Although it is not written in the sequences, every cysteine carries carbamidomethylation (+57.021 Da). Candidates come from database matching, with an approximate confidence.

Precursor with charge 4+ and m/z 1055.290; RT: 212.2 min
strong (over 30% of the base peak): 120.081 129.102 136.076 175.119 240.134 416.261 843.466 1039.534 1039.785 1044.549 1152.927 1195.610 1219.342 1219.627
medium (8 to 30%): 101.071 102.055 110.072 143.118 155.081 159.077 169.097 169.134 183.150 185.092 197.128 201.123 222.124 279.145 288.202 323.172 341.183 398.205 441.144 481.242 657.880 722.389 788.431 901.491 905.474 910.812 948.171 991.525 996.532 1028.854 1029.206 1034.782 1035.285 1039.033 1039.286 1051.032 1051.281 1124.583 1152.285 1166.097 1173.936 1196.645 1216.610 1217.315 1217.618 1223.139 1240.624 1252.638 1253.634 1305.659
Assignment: QKTGTAEMSSILEERILGADTSVDLEETGRVLSIGDGIAR
Est. probability: 90%
Theoretical neutral mass: 4217.1485 Da
Matched intensity: 34%
From protein: ATP synthase F(1) complex subunit alpha, mitochondrial (ATP5F1A, P25705)
Protein positions: 44-83
Neutral mass: 4217.131 Da
Order not shown by the fragments: Q1-M8, S9-E13, E14-L17, G18-D20, T21-D24, L25-E27, T28-L32, S33-D36, G37-A39
Fragment annotation: 101.071 (a1); 102.055 (immonium E); 120.081 (b2-H2O++); 175.119 (y1); 240.134 (b2-NH3); 341.183 (b3-NH3); 398.205 (b4-NH3); 416.261 (y4); 657.880 (y13++); 788.431 (y8); 843.466 (y16++); 948.171 (y27+++); 1044.549 (y20++); 1051.032 (precursor-NH3++++); 1051.281 (precursor-NH3++++ isotope); 1124.583 (y32+++); 1166.097 (y23++)

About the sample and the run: The sample was taken from Homo sapiens. Experimental condition: material: peripheral blood mononuclear cells; treatment: untreated control; extract: nuclear proteins; method: Q Exactive LC-MS/MS. Peptide fragmentation: HCD.